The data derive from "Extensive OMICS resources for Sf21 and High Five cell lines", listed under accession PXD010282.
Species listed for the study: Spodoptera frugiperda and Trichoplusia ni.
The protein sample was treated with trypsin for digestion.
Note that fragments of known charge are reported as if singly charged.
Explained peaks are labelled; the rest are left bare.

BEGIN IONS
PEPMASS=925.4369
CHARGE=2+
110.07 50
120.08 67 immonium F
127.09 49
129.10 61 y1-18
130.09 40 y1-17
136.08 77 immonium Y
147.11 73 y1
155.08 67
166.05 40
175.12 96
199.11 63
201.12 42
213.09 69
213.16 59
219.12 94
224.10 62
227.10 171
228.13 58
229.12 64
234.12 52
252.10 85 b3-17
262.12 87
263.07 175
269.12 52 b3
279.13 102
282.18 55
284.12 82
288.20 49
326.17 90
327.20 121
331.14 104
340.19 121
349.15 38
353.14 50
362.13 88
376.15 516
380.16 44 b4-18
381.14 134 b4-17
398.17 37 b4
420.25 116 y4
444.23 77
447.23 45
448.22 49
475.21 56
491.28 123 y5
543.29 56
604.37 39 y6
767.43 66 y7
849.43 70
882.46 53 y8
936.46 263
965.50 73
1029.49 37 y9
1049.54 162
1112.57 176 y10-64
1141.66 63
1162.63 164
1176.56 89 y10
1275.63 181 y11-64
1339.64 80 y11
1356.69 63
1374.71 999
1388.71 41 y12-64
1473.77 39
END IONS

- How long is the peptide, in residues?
  Number of residues: 16.

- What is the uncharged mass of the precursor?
  With 1.00728 as the proton mass, (m/z − 1.00728) × 2 = 1848.859 Da.

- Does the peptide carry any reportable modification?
  Yes, this peptide has oxidation on M8.

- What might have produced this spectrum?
  NGPELYFM[Oxidation]DYLASSVK
Estimated confidence: 99%

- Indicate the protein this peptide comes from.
  Proteasome subunit beta (LOC118281880, A0A2H1VJ26, Spodoptera frugiperda), residues 116 to 131 (shared; other genes: 1).